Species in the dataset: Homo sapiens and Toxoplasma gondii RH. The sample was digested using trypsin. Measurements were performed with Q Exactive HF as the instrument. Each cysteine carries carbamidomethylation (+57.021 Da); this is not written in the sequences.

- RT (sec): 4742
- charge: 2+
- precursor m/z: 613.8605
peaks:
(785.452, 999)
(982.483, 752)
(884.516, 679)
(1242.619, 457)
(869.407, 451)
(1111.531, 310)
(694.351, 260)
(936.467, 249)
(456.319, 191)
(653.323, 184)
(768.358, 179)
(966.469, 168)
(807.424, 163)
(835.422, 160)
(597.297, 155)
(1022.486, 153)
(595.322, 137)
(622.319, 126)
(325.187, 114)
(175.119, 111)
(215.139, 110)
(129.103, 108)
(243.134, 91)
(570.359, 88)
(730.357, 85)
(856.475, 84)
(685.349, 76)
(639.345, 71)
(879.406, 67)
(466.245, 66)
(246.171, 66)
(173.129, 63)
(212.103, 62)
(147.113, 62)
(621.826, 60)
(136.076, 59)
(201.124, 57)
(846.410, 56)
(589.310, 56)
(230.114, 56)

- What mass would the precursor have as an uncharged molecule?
  Multiplying (m/z − 1.00728) by 2 gives a neutral mass of 1225.706 Da.

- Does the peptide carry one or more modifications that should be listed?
  None.

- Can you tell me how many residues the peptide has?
  A total of 12 residues.

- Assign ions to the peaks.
  y1-H2O+ at 129.103 | y1+ at 147.113 | b3-H2O+ at 212.103 | b3+ at 230.114 | b4-H2O+ at 325.187 | y4+ at 456.319 | y5+ at 570.359 | b7-H2O+ at 639.345 | y7+ at 785.452 | y8+ at 884.516

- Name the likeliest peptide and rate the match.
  {"AASLVSQNPLVK": "secure, 99%"}
Likely co-fragmented peptide: IELTDETTFR, 2+, precursor 612.81. Ions: y1+ at 175.119 | b2+ at 243.134 | y5+ at 653.323 | y6+ at 768.358 | y7+ at 869.407 | y8+ at 982.483 | y9+ at 1111.531